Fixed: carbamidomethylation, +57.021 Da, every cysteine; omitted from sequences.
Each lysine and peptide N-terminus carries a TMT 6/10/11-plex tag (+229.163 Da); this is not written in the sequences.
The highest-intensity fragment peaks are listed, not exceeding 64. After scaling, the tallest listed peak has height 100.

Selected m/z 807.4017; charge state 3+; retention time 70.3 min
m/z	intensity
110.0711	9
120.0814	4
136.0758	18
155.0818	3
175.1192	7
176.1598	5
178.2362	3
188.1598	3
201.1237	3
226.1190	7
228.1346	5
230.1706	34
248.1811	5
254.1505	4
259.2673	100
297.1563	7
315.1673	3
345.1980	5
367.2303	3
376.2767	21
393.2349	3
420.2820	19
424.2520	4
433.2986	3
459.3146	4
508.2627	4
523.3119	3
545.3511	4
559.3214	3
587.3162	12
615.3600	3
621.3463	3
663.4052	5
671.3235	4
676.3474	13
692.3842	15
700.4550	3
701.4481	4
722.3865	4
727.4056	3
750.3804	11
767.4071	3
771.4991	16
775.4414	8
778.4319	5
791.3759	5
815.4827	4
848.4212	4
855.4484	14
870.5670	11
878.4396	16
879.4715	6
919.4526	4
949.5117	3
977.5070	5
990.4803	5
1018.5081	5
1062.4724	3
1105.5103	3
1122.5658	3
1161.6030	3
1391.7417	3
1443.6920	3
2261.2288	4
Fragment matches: y1 +R 175.12, y5 676.35, y6 +D 791.38, y8 +AQ 990.48, y12 1443.69, b1 +H 367.23, b2 +G 424.25, b3 +Y 587.32, b4 +Y 750.38, b5 +Q 878.44, b6 +V 977.51, a3 559.32, a4 722.39, a6 949.51, Imm-H 110.07, Imm-Y 136.08, cleaved tag 230.17
Top hit: HGYYQVPQLDAQDMEQLR
Assignment confidence: firm
Not ruled out: none in contention
Elemental formula: C103[13C]4H163N28[15N]O33S
Error: +1.6 ppm
Intensity explained: 30%
Backbone bonds with an ion: 10 of 17
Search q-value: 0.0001
Residues whose order the peaks leave open: P7-D10, A11-Q12, M14-L17

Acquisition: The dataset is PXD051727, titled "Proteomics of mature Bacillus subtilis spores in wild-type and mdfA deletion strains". Organism(s): Bacillus subtilis PY79. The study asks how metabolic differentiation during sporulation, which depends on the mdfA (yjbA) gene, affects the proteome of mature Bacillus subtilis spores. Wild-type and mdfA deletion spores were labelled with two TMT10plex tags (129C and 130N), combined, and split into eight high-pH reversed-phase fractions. Conditions of this sample: strain: PY79; material: mature spores; extract: high pH reversed-phase peptide fraction; fraction: 3. Enzymatic digestion was performed using trypsin. Acquisition instrument: Orbitrap Fusion.